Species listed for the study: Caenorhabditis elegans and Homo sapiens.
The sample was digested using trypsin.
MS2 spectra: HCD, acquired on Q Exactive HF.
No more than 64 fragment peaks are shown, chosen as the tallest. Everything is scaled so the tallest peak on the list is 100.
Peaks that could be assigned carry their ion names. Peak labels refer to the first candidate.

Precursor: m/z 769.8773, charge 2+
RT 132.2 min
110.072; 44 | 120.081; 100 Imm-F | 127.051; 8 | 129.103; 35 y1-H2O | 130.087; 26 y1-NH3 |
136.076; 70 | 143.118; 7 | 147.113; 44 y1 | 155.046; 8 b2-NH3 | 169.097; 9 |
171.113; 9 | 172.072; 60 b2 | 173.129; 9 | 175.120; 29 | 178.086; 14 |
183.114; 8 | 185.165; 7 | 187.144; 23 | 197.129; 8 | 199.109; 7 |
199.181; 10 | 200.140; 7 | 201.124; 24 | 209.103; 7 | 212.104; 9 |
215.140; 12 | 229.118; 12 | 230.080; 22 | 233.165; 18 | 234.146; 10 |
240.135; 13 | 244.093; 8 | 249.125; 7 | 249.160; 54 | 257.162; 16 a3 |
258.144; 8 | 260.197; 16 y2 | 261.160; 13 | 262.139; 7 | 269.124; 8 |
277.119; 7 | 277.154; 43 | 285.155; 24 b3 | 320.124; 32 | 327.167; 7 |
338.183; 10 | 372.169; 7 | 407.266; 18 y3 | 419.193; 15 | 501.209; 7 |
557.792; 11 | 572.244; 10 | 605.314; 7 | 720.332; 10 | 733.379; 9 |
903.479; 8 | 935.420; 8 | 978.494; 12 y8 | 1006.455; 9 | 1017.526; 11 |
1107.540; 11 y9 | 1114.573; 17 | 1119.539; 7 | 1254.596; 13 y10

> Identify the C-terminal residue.
K = lysine.

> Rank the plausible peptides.
GNIFENEDNVFLK 0.99

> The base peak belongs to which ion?
m/z 120.081: Imm-F, the immonium ion of phenylalanine.

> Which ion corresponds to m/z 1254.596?
The ion observed at m/z 1254.596 is y10. It represents the last 10 residues (FENEDNVFLK), charge 1+.

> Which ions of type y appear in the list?
y1, y2, y3, y8, y9 and y10.

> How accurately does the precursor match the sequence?
With a calculated m/z of 769.8779, the error comes to -0.8 ppm.